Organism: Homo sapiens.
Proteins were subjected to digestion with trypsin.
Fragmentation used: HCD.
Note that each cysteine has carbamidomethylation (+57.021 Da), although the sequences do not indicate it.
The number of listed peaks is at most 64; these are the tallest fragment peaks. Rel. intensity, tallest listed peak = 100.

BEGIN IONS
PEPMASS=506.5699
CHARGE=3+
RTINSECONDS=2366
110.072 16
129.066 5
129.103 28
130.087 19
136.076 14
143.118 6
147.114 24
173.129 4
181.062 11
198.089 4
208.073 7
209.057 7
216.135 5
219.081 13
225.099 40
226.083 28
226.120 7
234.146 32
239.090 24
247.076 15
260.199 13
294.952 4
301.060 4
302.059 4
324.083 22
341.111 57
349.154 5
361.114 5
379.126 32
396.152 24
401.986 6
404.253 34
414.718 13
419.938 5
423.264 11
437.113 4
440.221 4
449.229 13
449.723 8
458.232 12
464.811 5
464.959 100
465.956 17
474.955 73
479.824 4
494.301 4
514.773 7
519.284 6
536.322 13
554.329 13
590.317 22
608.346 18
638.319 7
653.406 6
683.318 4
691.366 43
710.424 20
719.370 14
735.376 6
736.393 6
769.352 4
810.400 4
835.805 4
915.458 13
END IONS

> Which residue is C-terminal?
Residue: lysine (K).

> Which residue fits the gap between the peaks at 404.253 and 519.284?
With a residue mass of 115.027, asparagine (N) with deamidation matches the gap of 115.031.

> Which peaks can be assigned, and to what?
341.111 is b3-H2O | 691.366 is y7 | 404.253 is y4 | 234.146 is y2 | 129.103 is y1-H2O | 226.083 is b2-H2O | 147.114 is y1 | 590.317 is y6 | 130.087 is y1-NH3 | 110.072 is immonium H | 414.718 is y8^2 | 449.229 is y9-H2O^2 | 915.458 is y9 | 458.232 is y9^2 | 449.723 is y9-NH3^2 | 514.773 is y10^2 | 519.284 is y5 | 216.135 is y2-H2O

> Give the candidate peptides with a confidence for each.
ENDMLSHTAN[Deamidated]GLSK, probability 99%

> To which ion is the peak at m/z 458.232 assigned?
Peak at m/z 458.232, assigned y9^2: the last 9 residues (SHTANGLSK), charge 2+.